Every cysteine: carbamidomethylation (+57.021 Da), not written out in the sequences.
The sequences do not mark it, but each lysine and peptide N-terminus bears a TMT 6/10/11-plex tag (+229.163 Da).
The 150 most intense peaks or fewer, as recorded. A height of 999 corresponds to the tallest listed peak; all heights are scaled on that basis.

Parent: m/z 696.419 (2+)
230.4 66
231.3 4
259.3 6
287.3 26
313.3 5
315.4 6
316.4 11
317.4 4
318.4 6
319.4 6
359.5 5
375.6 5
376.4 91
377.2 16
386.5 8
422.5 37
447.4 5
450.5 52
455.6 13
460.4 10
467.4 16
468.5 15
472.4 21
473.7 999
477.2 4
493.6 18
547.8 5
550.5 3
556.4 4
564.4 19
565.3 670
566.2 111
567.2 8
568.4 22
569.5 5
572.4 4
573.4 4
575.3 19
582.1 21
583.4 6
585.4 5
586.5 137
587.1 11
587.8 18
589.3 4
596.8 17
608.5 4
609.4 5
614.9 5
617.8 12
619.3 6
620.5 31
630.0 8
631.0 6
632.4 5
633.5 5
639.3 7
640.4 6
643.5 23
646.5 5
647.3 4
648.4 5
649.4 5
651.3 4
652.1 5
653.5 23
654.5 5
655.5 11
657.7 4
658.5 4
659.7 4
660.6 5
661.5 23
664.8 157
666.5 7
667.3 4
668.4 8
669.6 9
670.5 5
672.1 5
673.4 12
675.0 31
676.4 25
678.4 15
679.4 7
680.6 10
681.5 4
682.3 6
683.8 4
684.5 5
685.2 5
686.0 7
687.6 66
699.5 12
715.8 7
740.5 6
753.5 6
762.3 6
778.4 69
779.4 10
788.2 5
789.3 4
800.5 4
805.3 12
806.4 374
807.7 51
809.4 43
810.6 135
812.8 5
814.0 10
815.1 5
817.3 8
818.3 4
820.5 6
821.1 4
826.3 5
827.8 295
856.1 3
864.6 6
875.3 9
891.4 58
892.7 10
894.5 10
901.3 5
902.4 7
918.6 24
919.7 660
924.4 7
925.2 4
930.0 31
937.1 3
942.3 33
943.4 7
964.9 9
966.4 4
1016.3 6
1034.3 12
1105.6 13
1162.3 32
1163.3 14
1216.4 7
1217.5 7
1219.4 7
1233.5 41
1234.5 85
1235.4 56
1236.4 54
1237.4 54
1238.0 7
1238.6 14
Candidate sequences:
  GYDQIIPK (99%)
Molecular formula: C59[13C]8H108N12[15N]2O17
Explained intensity: 67%
Taxon: Homo sapiens
Residues whose order the peaks leave open: Q4-I5
Assignments:
287.3 → b1
376.4 → y1
377.2 → y1 iso1
422.5 → a2
450.5 → b2
473.7 → y2
565.3 → b3
566.2 → b3 iso1
568.4 → y3-H2O
569.5 → y3-H2O iso1
586.5 → y3
676.4 → b4-NH3
687.6 → precursor-H2O^2+
806.4 → b5
810.6 → y5-NH3
827.8 → y5
919.7 → b6

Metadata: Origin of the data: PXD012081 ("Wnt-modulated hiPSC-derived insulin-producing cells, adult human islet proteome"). Material from Homo sapiens was analysed. Experimental condition: run type: fraction series; material: hiPSC-derived pancreatic endocrine cells and adult pancreatic islets (mixed in TMT pool); extract: basic pH reversed-phase peptide fraction. Protease for the digest: trypsin. How were the spectra acquired? On Orbitrap Fusion, using CID. Expect fragment mass errors of up to 0.5 m/z.